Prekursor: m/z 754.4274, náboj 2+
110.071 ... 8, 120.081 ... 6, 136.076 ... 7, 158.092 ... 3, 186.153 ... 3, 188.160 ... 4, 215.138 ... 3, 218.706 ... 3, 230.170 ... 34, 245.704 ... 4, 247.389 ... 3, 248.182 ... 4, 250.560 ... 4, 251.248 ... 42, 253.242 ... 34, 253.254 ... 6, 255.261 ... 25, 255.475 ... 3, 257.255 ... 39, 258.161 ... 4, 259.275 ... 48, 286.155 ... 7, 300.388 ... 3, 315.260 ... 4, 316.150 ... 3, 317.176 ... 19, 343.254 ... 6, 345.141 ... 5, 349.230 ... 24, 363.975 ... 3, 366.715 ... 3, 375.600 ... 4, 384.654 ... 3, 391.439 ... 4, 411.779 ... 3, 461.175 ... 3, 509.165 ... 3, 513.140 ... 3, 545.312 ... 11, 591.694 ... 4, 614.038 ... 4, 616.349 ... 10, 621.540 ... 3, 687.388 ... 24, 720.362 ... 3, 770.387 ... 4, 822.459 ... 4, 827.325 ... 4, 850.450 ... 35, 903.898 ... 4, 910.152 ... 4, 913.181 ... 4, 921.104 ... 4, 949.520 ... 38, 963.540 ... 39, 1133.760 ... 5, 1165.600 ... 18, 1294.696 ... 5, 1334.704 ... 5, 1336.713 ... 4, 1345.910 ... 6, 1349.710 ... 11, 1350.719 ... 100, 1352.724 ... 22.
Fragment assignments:
y8 963.54
y10 +SD 1165.60
b1 +(tmt)-L 343.25
b3 +SD 545.31
b4 +A 616.35
b5 +A 687.39
b6 +Y 850.45
b7 +V 949.52
y1-NH3 158.09
a1 315.26
a6 822.46
SDAA internal 345.14
imm Y 136.08
cleaved tag 230.17
Top candidate: (tmt)-LSDAAYVWVVR (prob. 99%)
Chemical formula: C68[13C]4H111N16[15N]O18
Calculated mass: 1506.8398 Da
Precursor mass error: +0.3 ppm
Cleavages seen: 6 of 10
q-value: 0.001
Order taken from the database: S2-D3, W8-R11

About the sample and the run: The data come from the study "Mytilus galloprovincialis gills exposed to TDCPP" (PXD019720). Biological source: Mytilus galloprovincialis. Experimental condition: run type: fraction series; material: gills; mixed conditions: control, solvent control (acetone) and TDCPP 10 µg/L at 7 and 28 days; extract: high pH reversed-phase peptide fraction; fraction: fraction 7. Digestion was done with trypsin. What were the spectra measured on? LTQ Orbitrap Elite.